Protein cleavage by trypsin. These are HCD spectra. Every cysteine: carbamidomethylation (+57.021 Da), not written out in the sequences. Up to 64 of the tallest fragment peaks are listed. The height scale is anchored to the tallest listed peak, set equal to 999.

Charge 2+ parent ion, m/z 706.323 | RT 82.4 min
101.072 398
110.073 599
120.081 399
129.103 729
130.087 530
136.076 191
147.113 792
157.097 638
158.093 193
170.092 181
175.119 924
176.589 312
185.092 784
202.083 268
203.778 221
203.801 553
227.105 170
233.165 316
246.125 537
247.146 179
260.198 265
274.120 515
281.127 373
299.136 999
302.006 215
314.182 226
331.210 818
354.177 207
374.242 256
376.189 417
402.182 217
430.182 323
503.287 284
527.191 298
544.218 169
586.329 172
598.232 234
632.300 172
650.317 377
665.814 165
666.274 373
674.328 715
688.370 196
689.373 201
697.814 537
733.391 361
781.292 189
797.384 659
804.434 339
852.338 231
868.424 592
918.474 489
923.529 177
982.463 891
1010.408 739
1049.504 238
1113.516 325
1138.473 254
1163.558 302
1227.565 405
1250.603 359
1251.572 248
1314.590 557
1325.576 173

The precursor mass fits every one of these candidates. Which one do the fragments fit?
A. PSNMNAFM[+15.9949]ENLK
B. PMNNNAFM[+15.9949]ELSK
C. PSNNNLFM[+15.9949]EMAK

PSNMNAFM[+15.9949]ENLK, option A. b and y ion matches: 15 for A, 2 for B and 6 for C.

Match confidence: almost certain
Explained peaks: 120.081 F immonium, 129.103 y(1)-H2O, 130.087 y(1)-NH3, 147.113 y(1), 157.097 a(2), 185.092 b(2), 202.083 int SN, 260.198 y(2), 281.127 b(3)-H2O, 299.136 b(3), 374.242 y(3), 402.182 a(4), 430.182 b(4), 503.287 y(4), 527.191 b(5)-NH3, 544.218 b(5), 598.232 b(6)-NH3, 632.300 y(5)-H2O, 650.317 y(5), 674.328 precursor-CH4SO(2+), 697.814 precursor-NH3(2+), 733.391 y(6)-CH4SO, 797.384 y(6), 868.424 y(7), 918.474 y(8)-CH4SO, 982.463 y(8), 1113.516 y(9), 1163.558 y(10)-CH4SO, 1227.565 y(10), 1314.590 y(11)